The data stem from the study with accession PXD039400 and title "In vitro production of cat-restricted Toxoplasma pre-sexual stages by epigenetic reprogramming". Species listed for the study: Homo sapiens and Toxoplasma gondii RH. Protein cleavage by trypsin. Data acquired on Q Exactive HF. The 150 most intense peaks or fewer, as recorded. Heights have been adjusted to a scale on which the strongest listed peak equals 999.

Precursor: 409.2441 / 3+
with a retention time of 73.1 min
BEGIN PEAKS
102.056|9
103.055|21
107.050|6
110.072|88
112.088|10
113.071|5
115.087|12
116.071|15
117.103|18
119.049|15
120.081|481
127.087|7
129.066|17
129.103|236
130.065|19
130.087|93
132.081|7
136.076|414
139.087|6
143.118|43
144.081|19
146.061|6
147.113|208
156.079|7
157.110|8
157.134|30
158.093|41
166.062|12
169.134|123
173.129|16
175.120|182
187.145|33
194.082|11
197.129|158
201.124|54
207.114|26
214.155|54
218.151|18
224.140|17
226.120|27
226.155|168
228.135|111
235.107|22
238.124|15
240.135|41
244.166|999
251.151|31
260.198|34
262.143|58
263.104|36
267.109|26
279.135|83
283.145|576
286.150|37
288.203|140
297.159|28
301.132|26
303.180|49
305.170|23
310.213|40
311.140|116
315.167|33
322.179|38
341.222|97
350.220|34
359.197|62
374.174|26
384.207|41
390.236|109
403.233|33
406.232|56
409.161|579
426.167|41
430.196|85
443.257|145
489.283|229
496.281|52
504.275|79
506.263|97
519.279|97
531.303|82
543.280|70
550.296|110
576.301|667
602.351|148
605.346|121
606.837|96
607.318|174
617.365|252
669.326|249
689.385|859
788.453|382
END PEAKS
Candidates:
  VQLPVIGEKDK [99%]
Modified residues: none; Monoisotopic mass: 1224.7078 Da; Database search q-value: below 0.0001; Source protein: Pyruvate kinase (BN1205_077720, A0A0F7UWM4); Location: 220-230; Organism: Toxoplasma gondii
Marked peaks:
E immonium	102.06
y1-H2O+	129.10
y1-NH3+	130.09
y1+	147.11
b2+	228.14
y2+	262.14
internal-GEK-H2O	297.16
internal-LPV	310.21
internal-GEK	315.17
b3+	341.22
y3+	390.24
internal-GEKD	430.20
y8++	443.26
internal-PVIGE	496.28
y4+	519.28
b10-H2O++	531.30
y5+	576.30
y6+	689.39
y7+	788.45